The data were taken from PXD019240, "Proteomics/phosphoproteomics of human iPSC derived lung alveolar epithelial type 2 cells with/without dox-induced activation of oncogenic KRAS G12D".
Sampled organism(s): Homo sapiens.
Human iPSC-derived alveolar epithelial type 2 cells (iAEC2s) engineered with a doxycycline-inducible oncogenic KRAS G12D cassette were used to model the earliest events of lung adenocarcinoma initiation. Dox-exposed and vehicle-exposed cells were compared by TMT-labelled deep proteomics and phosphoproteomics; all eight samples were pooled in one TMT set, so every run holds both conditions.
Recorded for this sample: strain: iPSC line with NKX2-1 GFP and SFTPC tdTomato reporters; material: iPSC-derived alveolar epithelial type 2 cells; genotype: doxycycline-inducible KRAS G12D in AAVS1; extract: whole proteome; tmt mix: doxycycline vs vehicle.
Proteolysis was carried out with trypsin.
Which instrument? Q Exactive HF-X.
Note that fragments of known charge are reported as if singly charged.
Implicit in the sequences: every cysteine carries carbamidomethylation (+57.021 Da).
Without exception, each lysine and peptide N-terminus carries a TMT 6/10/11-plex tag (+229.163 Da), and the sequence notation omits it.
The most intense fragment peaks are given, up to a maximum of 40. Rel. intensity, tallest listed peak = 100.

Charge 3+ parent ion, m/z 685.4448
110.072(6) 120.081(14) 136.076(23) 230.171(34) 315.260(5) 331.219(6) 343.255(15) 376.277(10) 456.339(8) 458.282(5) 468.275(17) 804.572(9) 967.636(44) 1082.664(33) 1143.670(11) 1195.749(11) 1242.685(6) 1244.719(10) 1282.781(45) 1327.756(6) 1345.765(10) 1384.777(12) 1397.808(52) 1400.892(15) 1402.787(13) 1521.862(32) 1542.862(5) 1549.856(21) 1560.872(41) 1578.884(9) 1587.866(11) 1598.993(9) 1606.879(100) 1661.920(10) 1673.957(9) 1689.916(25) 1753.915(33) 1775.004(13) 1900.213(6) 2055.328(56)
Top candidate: ILPTPPATLKSTK, 90%
Modifications: only the fixed ones
Molecular formula: C87[13C]12H171N18[15N]3O24
Calculated monoisotopic mass: 2053.3119 Da
Share of listed intensity explained: 12%
Bonds covered: 4 of 12
Protein match: Inositol hexakisphosphate and diphosphoinositol-pentakisphosphate kinase 2 (PPIP5K2, O43314)
Protein positions: 1189-1201
Organism: Homo sapiens
Precursor neutral mass: 2053.313 Da
Residues the ladder does not order: P3-T4, P5-T12
Peak identities: 230.171: intact tag, 315.260: a1, 343.255: b1, 376.277: y1, 456.339: b2, 1400.892: y9, 1598.993: y11